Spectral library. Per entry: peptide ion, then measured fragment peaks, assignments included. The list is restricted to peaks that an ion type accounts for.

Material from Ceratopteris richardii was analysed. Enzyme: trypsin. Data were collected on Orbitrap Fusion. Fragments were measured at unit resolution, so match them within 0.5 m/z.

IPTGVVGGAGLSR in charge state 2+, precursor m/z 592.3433
432.3	19	y4
440.4	7	a5
468.3	28	b5
503.3	10	y5
536.0	100	y12^2+
560.3	14	y6
567.4	32	b6
583.3	56	parent-H2O^2+
617.4	81	y7
618.3	20	y7 M+1
663.4	24	b8-H2O
716.4	81	y8
717.3	17	y8 M+1
752.4	10	b9
854.5	9	y10-H2O
872.5	14	y10
973.7	24	y11
974.6	18	y11 M+1
1070.7	17	y12
Chance of being right: 99%

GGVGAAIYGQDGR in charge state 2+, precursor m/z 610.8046
347.3	14	y3
508.3	17	b7-H2O
532.1	42	y5
602.1	100	parent-H2O^2+
689.3	43	b8
695.2	34	y6
746.4	16	b9
790.3	19	y7-H2O
808.4	32	y7
809.3	19	y7 M+1
879.4	28	y8
989.5	20	b11
Chance of being right: 99%

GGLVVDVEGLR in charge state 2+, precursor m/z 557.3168
345.3	49	y3
426.4	24	b5
529.0	31	y10^2+
548.0	99	parent-H2O^2+
573.5	28	y5
640.3	28	b7
688.5	38	y6
787.5	100	y7
939.5	31	b10
Chance of being right: 99%

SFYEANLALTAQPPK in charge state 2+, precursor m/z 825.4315
341.3	67	y3
469.4	12	y4
540.3	17	y5
641.4	27	y6
642.4	13	y6 M+1
708.6	23	y13^2+
754.5	18	y7
879.3	20	b8-NH3
992.5	12	b9-NH3
1009.5	24	b9
1052.7	20	y10
1093.5	11	b10-NH3
1163.5	31	b11-H2O
1164.6	11	b11-H2O M+1
1181.6	16	b11
1292.7	26	b12-NH3
1309.6	100	b12
1310.6	33	b12 M+1
Chance of being right: 99%

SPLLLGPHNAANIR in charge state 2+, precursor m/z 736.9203
298.1	12	b3
383.3	10	a4
411.2	14	b4
524.2	18	b5
531.8	17	y10^2+
581.2	10	b6
588.4	31	y11^2+
644.8	51	y12^2+
678.5	14	b7
693.3	9	y13^2+
727.4	73	parent-H2O^2+
815.5	11	b8
892.4	54	y8
949.4	100	y9
950.5	18	y9 M+1
1062.5	34	y10
1063.5	18	y10 M+1
1175.7	18	y11
Chance of being right: 99%

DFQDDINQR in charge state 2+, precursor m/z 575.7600
235.2	10	a2
263.0	9	b2
303.2	5	y2
391.1	7	b3
417.2	30	y3
418.2	5	y3 M+1
518.3	7	y8^2+
530.3	13	y4
566.5	100	parent-H2O^2+
621.1	7	b5
734.2	21	b6
735.2	5	b6 M+1
760.4	38	y6
761.5	13	y6 M+1
888.5	18	y7
889.4	12	y7 M+1
Chance of being right: 99%